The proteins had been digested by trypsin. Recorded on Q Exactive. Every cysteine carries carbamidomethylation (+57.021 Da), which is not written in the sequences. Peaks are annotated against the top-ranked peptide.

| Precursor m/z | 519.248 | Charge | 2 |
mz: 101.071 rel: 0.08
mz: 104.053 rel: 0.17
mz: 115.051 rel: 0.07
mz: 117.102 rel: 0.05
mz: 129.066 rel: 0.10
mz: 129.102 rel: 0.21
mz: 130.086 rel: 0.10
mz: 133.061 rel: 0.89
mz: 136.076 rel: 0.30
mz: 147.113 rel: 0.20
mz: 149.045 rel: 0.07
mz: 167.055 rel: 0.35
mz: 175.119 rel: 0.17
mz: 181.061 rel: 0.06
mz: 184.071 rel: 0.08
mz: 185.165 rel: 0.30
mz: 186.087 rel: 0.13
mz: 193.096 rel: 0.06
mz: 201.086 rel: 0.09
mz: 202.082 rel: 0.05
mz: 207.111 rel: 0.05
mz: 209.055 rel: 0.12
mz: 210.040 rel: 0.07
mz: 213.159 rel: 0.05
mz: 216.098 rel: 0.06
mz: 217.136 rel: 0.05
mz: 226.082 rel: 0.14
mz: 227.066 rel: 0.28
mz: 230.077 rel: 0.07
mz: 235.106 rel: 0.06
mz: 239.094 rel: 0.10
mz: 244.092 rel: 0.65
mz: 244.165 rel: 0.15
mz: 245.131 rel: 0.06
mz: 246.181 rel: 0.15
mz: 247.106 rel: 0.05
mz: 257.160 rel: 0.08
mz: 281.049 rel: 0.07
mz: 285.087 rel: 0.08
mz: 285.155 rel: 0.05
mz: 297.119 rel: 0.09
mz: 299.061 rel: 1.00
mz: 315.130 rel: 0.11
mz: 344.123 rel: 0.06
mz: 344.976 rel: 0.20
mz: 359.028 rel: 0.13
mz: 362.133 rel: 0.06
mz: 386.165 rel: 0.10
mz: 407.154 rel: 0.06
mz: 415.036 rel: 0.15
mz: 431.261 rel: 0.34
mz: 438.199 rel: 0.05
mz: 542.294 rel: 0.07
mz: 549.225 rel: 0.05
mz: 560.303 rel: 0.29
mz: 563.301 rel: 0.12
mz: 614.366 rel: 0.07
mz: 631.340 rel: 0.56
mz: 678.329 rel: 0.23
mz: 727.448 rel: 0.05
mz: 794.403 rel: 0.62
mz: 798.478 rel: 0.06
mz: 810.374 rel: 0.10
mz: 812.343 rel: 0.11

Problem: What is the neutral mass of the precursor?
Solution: First m/z − 1.00728, then × 2: 1036.481 Da.

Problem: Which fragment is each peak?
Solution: 147.113 y1; 246.181 y2; 431.261 y4; 560.303 y5; 631.340 y6; 794.403 y7; 244.092 b2; 407.154 b3; 129.102 y1-H2O; 130.086 y1-NH3; 542.294 y5-H2O; 226.082 b2-H2O; 227.066 b2-NH3; 216.098 a2; 285.155 int. GQV; 297.119 int. EGQ-H2O; 315.130 int. EGQ; 386.165 int. AEGQ; 101.071 imm(Q); 136.076 imm(Y)

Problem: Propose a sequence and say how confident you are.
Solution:
1. DQYAEGQVK (confidence 99%)

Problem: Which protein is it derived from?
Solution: BMP family protein (PV946_18385, A0AAP3YHJ6), residues 260 to 268.

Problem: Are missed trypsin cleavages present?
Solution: No site was missed.